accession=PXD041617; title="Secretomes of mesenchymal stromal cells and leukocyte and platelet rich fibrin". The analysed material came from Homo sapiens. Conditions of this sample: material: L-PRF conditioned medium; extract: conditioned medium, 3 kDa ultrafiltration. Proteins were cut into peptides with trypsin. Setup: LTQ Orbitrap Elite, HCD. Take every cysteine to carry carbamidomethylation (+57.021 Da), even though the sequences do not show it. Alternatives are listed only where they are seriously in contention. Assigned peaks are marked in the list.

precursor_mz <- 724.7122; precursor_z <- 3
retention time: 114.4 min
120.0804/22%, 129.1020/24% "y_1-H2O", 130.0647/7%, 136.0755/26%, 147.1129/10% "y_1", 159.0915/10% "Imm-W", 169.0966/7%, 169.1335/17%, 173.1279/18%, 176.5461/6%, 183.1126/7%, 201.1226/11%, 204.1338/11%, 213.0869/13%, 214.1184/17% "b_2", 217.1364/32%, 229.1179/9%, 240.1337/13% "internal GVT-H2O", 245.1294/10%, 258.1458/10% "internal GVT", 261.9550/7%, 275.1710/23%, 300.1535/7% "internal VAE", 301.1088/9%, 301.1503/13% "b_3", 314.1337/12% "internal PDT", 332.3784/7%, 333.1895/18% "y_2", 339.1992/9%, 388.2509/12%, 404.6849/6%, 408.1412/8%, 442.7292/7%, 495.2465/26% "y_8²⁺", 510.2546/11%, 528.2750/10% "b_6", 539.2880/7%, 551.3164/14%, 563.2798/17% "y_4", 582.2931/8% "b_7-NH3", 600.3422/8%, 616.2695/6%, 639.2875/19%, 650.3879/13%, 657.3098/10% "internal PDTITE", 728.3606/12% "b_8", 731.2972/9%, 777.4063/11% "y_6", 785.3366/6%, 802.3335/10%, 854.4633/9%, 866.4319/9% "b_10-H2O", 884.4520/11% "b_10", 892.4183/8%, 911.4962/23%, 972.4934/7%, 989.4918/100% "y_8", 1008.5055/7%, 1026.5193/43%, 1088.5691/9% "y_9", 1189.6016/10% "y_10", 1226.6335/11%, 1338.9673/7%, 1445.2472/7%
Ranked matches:
1) VNSAGVAEVGVTVPDTITEWK - 99%
Modifications: none
Calculated mass: 2171.1110 Da
Mass error: +1.7 ppm
Bond coverage: 12 of 20
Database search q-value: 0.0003
From protein: Alpha-2-macroglobulin (A2M, P01023)
Protein positions: 746-766
Termini: one end was not made by the enzyme
Residues the ladder does not order: V1-N2, A4-V6, A7-E8, V9-G10, P14-D15, T16-I17, T18-E19